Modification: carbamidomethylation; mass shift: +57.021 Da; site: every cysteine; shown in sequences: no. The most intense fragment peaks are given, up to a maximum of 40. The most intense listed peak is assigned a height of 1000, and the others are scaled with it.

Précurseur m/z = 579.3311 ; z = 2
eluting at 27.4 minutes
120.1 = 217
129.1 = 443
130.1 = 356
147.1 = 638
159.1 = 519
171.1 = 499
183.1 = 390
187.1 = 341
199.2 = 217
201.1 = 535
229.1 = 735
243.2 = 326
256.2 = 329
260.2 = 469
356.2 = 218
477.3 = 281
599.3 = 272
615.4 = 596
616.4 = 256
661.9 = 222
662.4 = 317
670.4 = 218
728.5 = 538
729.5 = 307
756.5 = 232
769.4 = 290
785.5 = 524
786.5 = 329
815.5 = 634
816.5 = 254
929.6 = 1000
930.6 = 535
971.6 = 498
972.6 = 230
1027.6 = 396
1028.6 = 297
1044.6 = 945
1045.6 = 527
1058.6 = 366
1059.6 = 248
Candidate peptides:
1) LDNSLNQILK (0.99)
Elemental formula: C50H88N14O17
Calculated monoisotopic mass: 1156.6452 Da
Error: +2.1 ppm
Intensity explained: 57%
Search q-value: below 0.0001
Source protein: Exonuclease SbcC (Nmar_0714, A9A4C1)
Position in protein: 117-126
Taxon: Nitrosopumilus maritimus
Observed mass: 1156.648 Da
Order taken from the database: N6-Q7
Fragment ions:
y1-18: 129.1
y1: 147.1
a2: 201.1
b2: 229.1
y2: 260.2
y3-17: 356.2
y5: 615.4
y5 M+1: 616.4
y6: 728.5
y6 M+1: 729.5
b7: 785.5
b7 M+1: 786.5
y7: 815.5
y7 M+1: 816.5
y8: 929.6
y8 M+1: 930.6
y9: 1044.6
y9 M+1: 1045.6

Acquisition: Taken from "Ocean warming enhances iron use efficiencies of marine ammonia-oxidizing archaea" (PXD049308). Organism of origin: Nitrosopumilus maritimus SCM1. Experimental condition: strain: SCM1; material: whole cells; medium: trace metal clean medium with 1 mM ammonia. The peptides come from proteins digested with trypsin. Spectra were acquired on Orbitrap Fusion. Low-resolution MS/MS; allow 0.5 m/z on fragment masses.